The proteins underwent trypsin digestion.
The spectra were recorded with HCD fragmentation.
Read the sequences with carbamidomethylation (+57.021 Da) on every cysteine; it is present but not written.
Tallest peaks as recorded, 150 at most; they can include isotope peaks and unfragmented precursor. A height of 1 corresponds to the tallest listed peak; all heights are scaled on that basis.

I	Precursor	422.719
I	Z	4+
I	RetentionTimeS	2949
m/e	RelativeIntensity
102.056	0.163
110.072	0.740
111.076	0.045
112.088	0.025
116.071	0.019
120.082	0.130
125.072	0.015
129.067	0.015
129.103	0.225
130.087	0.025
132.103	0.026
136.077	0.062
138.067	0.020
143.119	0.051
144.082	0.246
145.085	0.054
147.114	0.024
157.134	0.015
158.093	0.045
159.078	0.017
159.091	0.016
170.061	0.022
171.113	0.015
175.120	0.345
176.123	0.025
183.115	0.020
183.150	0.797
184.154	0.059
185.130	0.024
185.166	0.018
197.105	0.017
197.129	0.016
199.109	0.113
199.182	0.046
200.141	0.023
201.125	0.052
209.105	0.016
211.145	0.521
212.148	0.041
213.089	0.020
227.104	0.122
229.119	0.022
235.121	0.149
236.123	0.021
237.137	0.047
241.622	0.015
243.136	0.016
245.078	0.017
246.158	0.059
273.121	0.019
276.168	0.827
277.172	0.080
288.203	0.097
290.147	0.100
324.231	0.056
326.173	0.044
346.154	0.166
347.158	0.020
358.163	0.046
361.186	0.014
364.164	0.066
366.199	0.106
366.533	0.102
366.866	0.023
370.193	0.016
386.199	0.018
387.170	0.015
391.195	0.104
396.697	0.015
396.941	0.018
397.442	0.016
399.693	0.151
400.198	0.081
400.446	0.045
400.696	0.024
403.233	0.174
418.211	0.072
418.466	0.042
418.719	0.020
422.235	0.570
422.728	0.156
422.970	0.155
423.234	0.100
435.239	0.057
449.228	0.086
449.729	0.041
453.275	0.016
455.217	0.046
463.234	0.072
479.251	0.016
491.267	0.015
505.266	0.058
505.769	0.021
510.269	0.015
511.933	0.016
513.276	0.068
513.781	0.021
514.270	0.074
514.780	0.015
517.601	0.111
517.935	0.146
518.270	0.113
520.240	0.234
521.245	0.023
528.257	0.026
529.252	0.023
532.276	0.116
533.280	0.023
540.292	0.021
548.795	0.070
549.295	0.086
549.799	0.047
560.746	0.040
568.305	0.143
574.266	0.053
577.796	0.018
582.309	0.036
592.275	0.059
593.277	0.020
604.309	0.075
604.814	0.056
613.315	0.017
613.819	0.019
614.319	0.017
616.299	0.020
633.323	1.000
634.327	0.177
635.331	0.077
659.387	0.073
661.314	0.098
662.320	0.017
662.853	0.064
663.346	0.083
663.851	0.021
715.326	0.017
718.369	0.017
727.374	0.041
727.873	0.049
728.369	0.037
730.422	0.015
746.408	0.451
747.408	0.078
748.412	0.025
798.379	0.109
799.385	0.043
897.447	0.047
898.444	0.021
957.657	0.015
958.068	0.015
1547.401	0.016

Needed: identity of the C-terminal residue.
Residue: arginine (R).

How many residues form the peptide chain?
Residue count: 14.

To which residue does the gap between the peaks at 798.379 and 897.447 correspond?
Observed difference: 99.068. Matching residue: valine (V). Residue mass: 99.068.

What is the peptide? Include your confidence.
HPEVEAKVHEEIDR - very high, 99%

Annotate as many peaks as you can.
y1+ (175.12), y2+ (290.15), y3+ (403.23), y4+ (532.28), y5+ (661.31), y6+ (798.38), y6++ (399.69), y7+ (897.45), y7++ (449.23), y8++ (513.28), y9++ (548.80), y9+++ (366.20), y10++ (613.32), y11++ (662.85), y12++ (727.37), y13+++ (517.60), b2+ (235.12), b3+ (364.16), b4+ (463.23), b5+ (592.28), b9++ (514.27), b10+++ (386.20), y1-NH3+ (158.09), y2-NH3+ (273.12), y10-H2O++ (604.31), y12-H2O++ (718.37), b3-H2O+ (346.15), b5-H2O+ (574.27), b9-H2O++ (505.27), a4+ (435.24), precursor-H2O++++ (418.21), precursor-NH3++++ (418.47), internal PEV (326.17), internal EVE (358.16), internal PEVE (455.22), imm(E) (102.06), imm(H) (110.07), imm(R-NH3) (112.09), imm(H) isotope (111.08), y1+ isotope (176.12), b2+ isotope (236.12), b3-H2O+ isotope (347.16), y9+++ isotope (366.53), y9+++ 2nd isotope (366.87), y6++ isotope (400.20), y6++ 2nd isotope (400.70), precursor-NH3++++ isotope (418.72), y7++ isotope (449.73), b9-H2O++ isotope (505.77), y8++ isotope (513.78), y13+++ isotope (517.94), y13+++ 2nd isotope (518.27), y4+ isotope (533.28), y9++ isotope (549.30), y9++ 2nd isotope (549.80), b5+ isotope (593.28), y10-H2O++ isotope (604.81), y10++ isotope (613.82), y10++ 2nd isotope (614.32), y5+ isotope (662.32), y12++ isotope (727.87), y12++ 2nd isotope (728.37), y6+ isotope (799.39), y7+ isotope (898.44)

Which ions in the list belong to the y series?
y1, y2, y3, y4, y5, y6, y7, y8, y9, y10, y11, y12 and y13.

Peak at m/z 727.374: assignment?
The annotation at m/z 727.374 is y12++, which stands for the last 12 residues (EVEAKVHEEIDR), charge 2+.